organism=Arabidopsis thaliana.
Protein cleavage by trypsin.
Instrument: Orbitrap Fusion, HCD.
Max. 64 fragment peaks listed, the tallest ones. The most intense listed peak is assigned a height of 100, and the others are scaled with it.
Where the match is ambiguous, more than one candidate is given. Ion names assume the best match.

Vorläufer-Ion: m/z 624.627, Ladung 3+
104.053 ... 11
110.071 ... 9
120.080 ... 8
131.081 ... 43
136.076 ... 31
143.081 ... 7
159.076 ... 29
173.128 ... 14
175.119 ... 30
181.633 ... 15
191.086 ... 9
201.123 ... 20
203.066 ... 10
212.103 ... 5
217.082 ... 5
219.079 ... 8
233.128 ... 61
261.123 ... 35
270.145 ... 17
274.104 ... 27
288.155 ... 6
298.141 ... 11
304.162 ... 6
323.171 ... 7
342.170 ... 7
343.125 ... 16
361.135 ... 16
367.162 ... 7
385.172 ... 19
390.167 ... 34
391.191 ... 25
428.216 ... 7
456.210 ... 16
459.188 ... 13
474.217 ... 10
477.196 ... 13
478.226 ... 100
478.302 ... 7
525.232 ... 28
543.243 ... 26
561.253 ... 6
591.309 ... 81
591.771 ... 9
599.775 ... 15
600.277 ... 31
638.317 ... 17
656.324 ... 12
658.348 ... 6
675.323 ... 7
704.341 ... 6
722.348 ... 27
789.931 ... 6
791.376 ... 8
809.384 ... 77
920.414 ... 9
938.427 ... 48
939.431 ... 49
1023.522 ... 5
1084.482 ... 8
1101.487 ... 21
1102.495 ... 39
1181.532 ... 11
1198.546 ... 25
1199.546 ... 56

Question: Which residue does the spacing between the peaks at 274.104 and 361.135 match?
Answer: Subtraction gives 87.031, which matches the residue mass of serine (S) (87.032).

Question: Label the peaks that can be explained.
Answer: immonium M = 104.053, a2 = 131.081, immonium Y = 136.076, b2 = 159.076, internal SL-CO = 173.128, y1 = 175.119, internal SM-CO = 191.086, internal SL = 201.123, internal DS = 203.066, internal ES = 217.082, internal SM = 219.079, internal PY-CO = 233.128, internal PY = 261.123, internal SLS-H2O = 270.145, b3 = 274.104, internal SLS = 288.155, y2 = 304.162, b4-H2O = 343.125, b4 = 361.135, internal PYE = 390.167, y3 = 391.191, b5-H2O = 456.210, b5 = 474.217, internal PYES = 477.196, y4 = 478.226, b6-H2O = 543.243, b6 = 561.253, y5 = 591.309, y10^2 = 599.775, y11^2 = 656.324, y6-H2O = 704.341, y6 = 722.348, y7-H2O = 791.376, y7 = 809.384, y8-H2O = 920.414, y8 = 938.427, y8 13C = 939.431, y9 = 1101.487, y10 = 1198.546

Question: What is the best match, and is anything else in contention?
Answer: SADSLSIPYESMLSSER
Assignment confidence: 99%
Could also be: -

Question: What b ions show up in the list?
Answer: b2, b3, b4, b5 and b6.

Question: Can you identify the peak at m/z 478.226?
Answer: Peak at m/z 478.226, assigned y4: the last 4 residues (SSER), charge 1+.

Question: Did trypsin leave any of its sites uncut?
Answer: Zero.